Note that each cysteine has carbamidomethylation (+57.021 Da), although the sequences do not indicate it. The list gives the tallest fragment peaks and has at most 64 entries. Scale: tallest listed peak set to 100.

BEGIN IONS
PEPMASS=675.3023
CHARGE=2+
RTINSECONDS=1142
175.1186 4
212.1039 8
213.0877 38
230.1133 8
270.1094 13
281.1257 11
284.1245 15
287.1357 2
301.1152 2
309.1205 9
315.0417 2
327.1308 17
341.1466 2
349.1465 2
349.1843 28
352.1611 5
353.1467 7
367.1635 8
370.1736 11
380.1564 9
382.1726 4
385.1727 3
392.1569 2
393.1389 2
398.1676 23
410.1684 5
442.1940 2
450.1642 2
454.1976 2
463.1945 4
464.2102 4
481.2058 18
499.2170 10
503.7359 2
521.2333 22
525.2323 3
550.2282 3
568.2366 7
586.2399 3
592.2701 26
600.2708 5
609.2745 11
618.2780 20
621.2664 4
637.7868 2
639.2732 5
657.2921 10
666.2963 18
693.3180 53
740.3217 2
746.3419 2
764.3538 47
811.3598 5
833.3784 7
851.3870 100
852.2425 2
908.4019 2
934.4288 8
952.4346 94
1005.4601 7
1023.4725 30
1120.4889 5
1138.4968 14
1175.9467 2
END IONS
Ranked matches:
- GGPDATSATAGDSSR, probability 0.99
Chemical formula: C51H84N18O25 | Theoretical neutral mass: 1348.5855 Da | Precursor error: +3.4 ppm | Matched intensity: 89% | Bonds covered: 12 of 14 | Species: Homo sapiens | Neutral mass: 1348.590 Da | Stretches of unproven order: none
Peak annotations: y1 = 175.1186, b3 = 212.1039, internal-PD = 213.0877, internal-TAG = 230.1133, internal-GPD = 270.1094, internal-PDA = 284.1245, b4-H2O = 309.1205, b4 = 327.1308, internal-GPDA = 341.1466, y3 = 349.1843, a5 = 370.1736, b5-H2O = 380.1564, internal-PDAT = 385.1727, b5 = 398.1676, y4 = 464.2102, b6-H2O = 481.2058, b6 = 499.2170, y5 = 521.2333, b7-H2O = 568.2366, y6 = 592.2701, y13-H2O++ = 609.2745, y13++ = 618.2780, y14-H2O++ = 637.7868, b8-H2O = 639.2732, b8 = 657.2921, precursor-H2O++ = 666.2963, y7 = 693.3180, b9-H2O = 740.3217, y8-H2O = 746.3419, y8 = 764.3538, b10-H2O = 811.3598, y9-H2O = 833.3784, y9 = 851.3870, y10-H2O = 934.4288, y10 = 952.4346, y11-H2O = 1005.4601, y11 = 1023.4725, y12-H2O = 1120.4889, y12 = 1138.4968

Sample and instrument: Source organism: Homo sapiens. Fragmented by HCD.